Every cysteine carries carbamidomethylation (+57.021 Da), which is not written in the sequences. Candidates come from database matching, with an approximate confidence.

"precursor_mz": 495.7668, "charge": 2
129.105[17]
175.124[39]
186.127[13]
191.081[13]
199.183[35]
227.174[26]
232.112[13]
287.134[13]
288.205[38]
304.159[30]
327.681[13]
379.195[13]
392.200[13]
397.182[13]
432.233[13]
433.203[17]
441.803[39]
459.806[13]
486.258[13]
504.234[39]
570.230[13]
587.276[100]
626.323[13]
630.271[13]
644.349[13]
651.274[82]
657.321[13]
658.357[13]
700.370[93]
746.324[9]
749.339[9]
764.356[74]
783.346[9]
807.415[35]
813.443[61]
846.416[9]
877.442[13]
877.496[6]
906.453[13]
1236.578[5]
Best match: ILIM(ox)AEER
Reliability: near certain, 99%
Calculated monoisotopic mass: 989.5216 Da; Backbone bonds with an ion: 6 of 7; Protein's organism: Oryctolagus cuniculus
Peak annotations:
- 227.174: b2
- 287.134: y2-NH3
- 304.159: y2
- 433.203: y3
- 504.234: y4
- 587.276: y5-CH4SO
- 651.274: y5
- 764.356: y6
- 813.443: y7-CH4SO
- 877.442: y7

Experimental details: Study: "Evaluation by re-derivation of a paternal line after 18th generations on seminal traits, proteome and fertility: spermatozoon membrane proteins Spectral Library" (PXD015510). Sampled organism(s): Oryctolagus cuniculus cuniculus. Cleavage enzyme: trypsin. The peptides were measured on TripleTOF 5600.